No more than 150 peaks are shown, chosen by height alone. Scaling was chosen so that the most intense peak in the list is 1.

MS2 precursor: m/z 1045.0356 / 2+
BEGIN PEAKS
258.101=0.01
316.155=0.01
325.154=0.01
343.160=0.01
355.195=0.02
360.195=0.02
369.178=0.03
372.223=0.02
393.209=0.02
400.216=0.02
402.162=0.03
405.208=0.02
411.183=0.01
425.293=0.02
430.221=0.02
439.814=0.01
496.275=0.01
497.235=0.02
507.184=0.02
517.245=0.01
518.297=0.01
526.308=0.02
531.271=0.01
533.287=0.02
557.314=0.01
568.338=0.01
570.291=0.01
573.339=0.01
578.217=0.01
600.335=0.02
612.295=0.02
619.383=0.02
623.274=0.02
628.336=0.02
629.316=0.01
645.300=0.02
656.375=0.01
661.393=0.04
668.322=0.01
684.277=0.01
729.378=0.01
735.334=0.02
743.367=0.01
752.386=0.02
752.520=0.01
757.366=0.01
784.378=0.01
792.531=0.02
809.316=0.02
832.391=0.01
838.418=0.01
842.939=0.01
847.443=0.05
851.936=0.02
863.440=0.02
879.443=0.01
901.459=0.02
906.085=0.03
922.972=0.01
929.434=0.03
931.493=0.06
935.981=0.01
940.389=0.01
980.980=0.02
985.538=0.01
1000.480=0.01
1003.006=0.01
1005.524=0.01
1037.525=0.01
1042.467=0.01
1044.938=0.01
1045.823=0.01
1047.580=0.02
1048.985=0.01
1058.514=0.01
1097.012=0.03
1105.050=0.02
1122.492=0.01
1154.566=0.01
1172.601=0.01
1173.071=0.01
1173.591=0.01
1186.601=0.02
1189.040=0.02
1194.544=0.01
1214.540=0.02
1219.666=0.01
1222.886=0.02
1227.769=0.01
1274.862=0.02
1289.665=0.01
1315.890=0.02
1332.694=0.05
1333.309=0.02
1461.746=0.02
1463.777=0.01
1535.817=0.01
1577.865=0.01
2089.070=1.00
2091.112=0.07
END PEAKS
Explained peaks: 533.29: y5; 661.39: y6 +K; 847.44: y8 +AD; 1047.58: y10 +SL; 1332.69: y13 +GDL; 1461.75: y14 +E; 851.94: y16++ +QL; 316.16: b3 +LDS; 628.34: b6 +AQL; 757.37: b7 +E; 929.43: b9 +GD; 842.94: y16-H2O++; 369.18: b4-H2O; 497.24: b5-H2O; 600.34: a6; 729.38: a7; 2089.07: precursor
Interpretation: LDSAQLEGDLSLADKDVTAK, fairly confident
Mods: none; Chemical formula: C88H149N23O35; Precursor error: -1.0 ppm; Intensity explained: 51%; Backbone bonds with an ion: 9 of 19; Protein: Protein AHNAK2 (AHNAK2, Q8IVF2); Organism: Homo sapiens; Neutral mass: 2088.057 Da

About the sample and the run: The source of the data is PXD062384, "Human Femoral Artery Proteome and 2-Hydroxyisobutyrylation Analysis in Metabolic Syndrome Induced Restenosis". The origin of the sample is Homo sapiens. enzyme=trypsin. The instrument was timsTOF Pro. Fragment peaks have been charge-reduced to 1+ wherever their charge could be determined.